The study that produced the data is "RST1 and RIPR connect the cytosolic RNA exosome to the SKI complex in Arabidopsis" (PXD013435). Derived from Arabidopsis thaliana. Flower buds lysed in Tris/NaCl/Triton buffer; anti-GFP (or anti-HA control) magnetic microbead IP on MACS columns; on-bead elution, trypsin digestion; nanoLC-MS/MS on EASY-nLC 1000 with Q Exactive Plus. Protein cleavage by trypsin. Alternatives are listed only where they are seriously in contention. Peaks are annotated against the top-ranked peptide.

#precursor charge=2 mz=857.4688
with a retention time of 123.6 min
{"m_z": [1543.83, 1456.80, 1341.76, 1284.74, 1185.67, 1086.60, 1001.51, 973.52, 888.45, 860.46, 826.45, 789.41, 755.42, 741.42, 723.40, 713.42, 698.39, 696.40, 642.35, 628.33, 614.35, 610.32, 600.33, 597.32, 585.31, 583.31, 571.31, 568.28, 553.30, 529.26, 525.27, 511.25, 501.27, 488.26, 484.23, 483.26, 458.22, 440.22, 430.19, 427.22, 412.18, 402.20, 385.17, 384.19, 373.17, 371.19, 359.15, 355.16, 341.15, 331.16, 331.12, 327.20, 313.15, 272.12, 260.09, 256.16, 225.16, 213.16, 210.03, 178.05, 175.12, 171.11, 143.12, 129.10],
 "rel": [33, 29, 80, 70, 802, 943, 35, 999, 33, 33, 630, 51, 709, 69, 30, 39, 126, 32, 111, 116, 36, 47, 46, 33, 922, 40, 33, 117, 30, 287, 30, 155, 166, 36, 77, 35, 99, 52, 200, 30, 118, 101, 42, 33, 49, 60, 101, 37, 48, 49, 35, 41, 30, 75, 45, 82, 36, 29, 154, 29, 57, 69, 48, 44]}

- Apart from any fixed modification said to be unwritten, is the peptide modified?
  None to report.

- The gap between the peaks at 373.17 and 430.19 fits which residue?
  The step is 57.02; glycine (G) has residue mass 57.02 and matches it.

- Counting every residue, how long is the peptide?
  17 residues long.

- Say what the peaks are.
  * 175.12 = y(1) +R
* 488.26 = y(4) +GQQ
* 585.31 = y(5) +P
* 698.39 = y(6) +L
* 755.42 = y(7) +G
* 826.45 = y(8) +A
* 973.52 = y(9) +F
* 1086.60 = y(10) +L
* 1185.67 = y(11) +V
* 1284.74 = y(12) +V
* 1341.76 = y(13) +G
* 1456.80 = y(14) +D
* 1543.83 = y(15) +S
* 171.11 = b(2) +VA
* 373.17 = b(4) +SD
* 430.19 = b(5) +G
* 529.26 = b(6) +V
* 628.33 = b(7) +V
* 741.42 = b(8) +L
* 568.28 = y(5)-NH3
* 355.16 = b(4)-H2O
* 412.18 = b(5)-H2O
* 511.25 = b(6)-H2O
* 610.32 = b(7)-H2O
* 723.40 = b(8)-H2O
* 143.12 = a(2)
* 402.20 = a(5)
* 501.27 = a(6)
* 600.33 = a(7)
* 713.42 = a(8)
* 213.16 = int VL
* 256.16 = int GVV
* 260.09 = int SDG
* 272.12 = int DGV
* 331.12 = int ASDG
* 359.15 = int SDGV
* 371.19 = int DGVV

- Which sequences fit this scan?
  VASDGVVLFAGLPGQQR
Chance of being right: 0.99

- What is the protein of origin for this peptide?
  Probable pectin methylesterase CGR2 (CGR2, Q9M2Y6), residues 183 to 199.

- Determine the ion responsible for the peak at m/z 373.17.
  Assignment for m/z 373.17: b(4), i.e. the first 4 residues (VASD), charge 1+.

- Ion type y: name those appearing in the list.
  y1, y4, y5, y6, y7, y8, y9, y10, y11, y12, y13, y14 and y15.

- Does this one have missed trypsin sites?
  Missed sites: 0.